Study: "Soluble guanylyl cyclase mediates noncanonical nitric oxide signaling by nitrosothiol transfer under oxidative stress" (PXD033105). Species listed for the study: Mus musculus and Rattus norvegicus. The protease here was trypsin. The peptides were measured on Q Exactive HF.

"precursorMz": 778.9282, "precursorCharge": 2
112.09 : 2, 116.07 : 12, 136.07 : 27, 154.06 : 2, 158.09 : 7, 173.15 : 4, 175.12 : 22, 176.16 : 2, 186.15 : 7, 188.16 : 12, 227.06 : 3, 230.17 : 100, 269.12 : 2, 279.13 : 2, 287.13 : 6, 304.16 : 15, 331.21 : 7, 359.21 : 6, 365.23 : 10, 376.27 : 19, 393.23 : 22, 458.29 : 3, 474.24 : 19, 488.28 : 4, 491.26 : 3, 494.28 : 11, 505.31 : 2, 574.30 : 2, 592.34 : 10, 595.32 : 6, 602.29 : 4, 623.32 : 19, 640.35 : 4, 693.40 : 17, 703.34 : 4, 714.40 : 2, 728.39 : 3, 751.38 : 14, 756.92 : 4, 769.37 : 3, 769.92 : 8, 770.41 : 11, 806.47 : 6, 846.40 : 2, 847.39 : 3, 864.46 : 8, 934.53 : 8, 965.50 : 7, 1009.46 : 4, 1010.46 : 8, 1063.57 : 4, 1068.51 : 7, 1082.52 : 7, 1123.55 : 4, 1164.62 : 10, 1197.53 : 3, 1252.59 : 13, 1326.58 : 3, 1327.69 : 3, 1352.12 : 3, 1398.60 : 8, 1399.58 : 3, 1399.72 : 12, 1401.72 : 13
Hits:
* (tmt)-YTEQITSEK(tmt): 99%
PTMs: a TMT 6/10/11-plex tag on the N-terminus and a TMT 6/10/11-plex tag on K9 | Monoisotopic mass: 1555.8499 Da | Mass error: -5.2 ppm | Matched intensity: 55% | Bonds covered: 8 of 8 | Protein: NADH dehydrogenase [ubiquinone] 1 alpha subcomplex subunit 5 (Ndufa5, Q63362) | Residues: 47-55 | Species: Rattus norvegicus | Observed mass: 1555.842 Da | Stretches of unproven order: none
Peak labels: 376.27 -> y1 | 505.31 -> y2 | 592.34 -> y3 | 693.40 -> y4 | 806.47 -> y5 | 934.53 -> y6 | 1063.57 -> y7 | 1164.62 -> y8 | 393.23 -> b1 | 494.28 -> b2 | 623.32 -> b3 | 751.38 -> b4 | 864.46 -> b5 | 965.50 -> b6 | 574.30 -> y8-NH3^2 | 365.23 -> a1 | 595.32 -> a3 | 769.92 -> prec-H2O^2 | 770.41 -> prec-NH3^2 | 136.07 -> immonium Y | 230.17 -> cleaved tag